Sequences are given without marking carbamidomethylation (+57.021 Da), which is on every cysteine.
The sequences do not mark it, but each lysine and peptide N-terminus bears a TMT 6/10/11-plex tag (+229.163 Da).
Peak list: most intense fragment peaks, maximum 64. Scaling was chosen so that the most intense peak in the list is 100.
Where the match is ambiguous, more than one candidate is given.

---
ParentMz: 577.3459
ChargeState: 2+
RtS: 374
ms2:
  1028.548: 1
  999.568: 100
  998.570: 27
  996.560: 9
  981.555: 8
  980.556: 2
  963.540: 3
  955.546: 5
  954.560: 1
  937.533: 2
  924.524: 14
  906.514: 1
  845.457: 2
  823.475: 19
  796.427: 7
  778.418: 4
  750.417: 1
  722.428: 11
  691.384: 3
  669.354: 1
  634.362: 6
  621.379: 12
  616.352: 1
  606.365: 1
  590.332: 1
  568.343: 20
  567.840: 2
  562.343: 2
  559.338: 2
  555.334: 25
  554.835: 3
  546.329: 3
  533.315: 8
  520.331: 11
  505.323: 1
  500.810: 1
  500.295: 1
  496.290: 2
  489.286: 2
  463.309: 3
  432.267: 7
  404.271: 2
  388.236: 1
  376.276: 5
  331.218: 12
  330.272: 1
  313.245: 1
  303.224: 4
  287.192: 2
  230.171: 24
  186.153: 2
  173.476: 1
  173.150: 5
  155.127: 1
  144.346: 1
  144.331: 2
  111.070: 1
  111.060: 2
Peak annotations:
m/z 376.276: y1
m/z 463.309: y2
m/z 520.331: y3
m/z 621.379: y4
m/z 722.428: y5
m/z 823.475: y6
m/z 331.218: b1
m/z 432.267: b2
m/z 533.315: b3
m/z 634.362: b4
m/z 691.384: b5
m/z 778.418: b6
m/z 616.352: b4-H2O
m/z 303.224: a1
m/z 404.271: a2
m/z 505.323: a3
m/z 606.365: a4
m/z 750.417: a6
m/z 568.343: prec-H2O²⁺
m/z 230.171: intact tag
Best candidate: TTTTGSK - almost certain, 99%
PTMs: only the fixed ones
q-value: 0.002
Precursor neutral mass: 1152.677 Da
Termini: one end was not made by the enzyme

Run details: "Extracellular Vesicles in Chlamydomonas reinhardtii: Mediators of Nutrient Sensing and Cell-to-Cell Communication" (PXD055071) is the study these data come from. In terms of species, the sample is from Chlamydomonas reinhardtii. Recorded for this sample: material: extracellular vesicles from culture medium. Proteolysis was carried out with trypsin. Precursors were fragmented using HCD; instrument: Orbitrap Fusion.